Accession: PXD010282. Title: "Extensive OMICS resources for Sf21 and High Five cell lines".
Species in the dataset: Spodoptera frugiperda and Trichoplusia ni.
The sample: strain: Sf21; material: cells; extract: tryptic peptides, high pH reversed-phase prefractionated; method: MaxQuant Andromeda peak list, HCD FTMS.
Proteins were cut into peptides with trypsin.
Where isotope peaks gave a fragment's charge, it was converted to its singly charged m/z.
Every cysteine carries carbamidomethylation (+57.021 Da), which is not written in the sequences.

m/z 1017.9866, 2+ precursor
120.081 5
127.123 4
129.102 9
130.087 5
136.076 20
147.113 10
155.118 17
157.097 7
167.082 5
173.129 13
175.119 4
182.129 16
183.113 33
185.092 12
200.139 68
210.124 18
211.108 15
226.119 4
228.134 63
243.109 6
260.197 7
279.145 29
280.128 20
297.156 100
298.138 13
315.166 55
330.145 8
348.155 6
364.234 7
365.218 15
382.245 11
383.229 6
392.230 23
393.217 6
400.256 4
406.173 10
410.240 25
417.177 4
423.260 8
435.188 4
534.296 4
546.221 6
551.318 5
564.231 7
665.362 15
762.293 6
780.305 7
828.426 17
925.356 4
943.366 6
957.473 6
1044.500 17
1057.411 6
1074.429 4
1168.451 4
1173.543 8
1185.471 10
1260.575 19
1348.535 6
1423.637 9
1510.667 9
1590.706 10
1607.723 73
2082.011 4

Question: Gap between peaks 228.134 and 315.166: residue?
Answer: Here the gap is 87.032, a match for serine (S) with its residue mass of 87.032.

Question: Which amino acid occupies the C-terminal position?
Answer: K (lysine).

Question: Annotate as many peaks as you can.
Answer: 147.113 [y1 +K]; 260.197 [y2 +L]; 423.260 [y3 +Y]; 551.318 [y4 +Q]; 665.362 [y5 +N]; 828.426 [y6 +Y]; 957.473 [y7 +E]; 1044.500 [y8 +S]; 1173.543 [y9 +E]; 1260.575 [y10 +S]; 1423.637 [y11 +Y]; 1510.667 [y12 +S]; 1607.723 [y13 +P]; 228.134 [b2 +QV]; 315.166 [b3 +S]; 129.102 [y1-H2O]; 130.087 [y1-NH3]; 534.296 [y4-NH3]; 1590.706 [y13-NH3]; 210.124 [b2-H2O]; 211.108 [b2-NH3]; 297.156 [b3-H2O]; 298.138 [b3-NH3]; 410.240 [b4-H2O]; 200.139 [a2]; 157.097 [int(PS-CO)]; 167.082 [int(PS-H2O)]; 185.092 [int(PS)]; 243.109 [int(NQ)]; 330.145 [int(PSY-H2O)]; 348.155 [int(PSY)]; 406.173 [int(YNQ)]; 435.188 [int(PSYS)]; 564.231 [int(PSYSE)]; 136.076 [Y immonium]

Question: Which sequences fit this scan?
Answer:
1. QVSIPSYSESEYNQYLK, very strong

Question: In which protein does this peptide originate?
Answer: DNA methyltransferase 1-associated protein 1 (LOC118265244, A0A9R0CYR0, Spodoptera frugiperda), residues 123 to 139 (other genes whose proteins hold it: 1).